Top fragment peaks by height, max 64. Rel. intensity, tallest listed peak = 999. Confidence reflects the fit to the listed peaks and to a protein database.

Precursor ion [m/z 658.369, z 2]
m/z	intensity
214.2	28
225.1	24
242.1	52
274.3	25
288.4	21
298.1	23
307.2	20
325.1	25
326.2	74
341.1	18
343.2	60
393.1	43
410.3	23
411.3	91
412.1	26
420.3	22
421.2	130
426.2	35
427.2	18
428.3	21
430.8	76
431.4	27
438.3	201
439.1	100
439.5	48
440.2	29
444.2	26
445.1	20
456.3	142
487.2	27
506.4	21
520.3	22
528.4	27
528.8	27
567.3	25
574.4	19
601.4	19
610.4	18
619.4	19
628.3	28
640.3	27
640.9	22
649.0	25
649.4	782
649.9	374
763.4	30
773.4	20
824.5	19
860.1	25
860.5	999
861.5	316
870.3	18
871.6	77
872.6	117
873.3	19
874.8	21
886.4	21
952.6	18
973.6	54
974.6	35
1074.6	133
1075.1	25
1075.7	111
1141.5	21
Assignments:
  274.3 y2
  520.3 y4
  763.4 y7
  860.5 y8
  430.8 y8++
  973.6 y9
  1074.6 y10
  242.1 b2
  343.2 b3
  456.3 b4
  610.4 b6
  225.1 b2-NH3
  325.1 b3-H2O
  326.2 b3-NH3
  438.3 b4-H2O
  214.2 a2
  428.3 a4
  861.5 y8 isotope
  974.6 y9 isotope
Candidate: QITLPGGEFVVR (confidence 99%)
Share of listed intensity explained: 47%
Bond coverage: 7 of 11
Source protein: Thymidylate synthase (AB1Y20_015531, A0AB34K397)
Location: 51-62
Species: Prymnesium parvum
Order taken from the database: Q1-I2, G7-E8, F9-V10, V11-R12

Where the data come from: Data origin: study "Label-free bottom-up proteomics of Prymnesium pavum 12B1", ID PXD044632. Species sampled: Prymnesium parvum. Experimental condition: strain: 12B1; material: lyophilized cell pellet; extract: tryptic peptides (urea/SDS lysate). The digesting enzyme was trypsin. MS/MS on Orbitrap Fusion, fragmentation by CID. The fragment scans are low resolution (about ±0.5 m/z).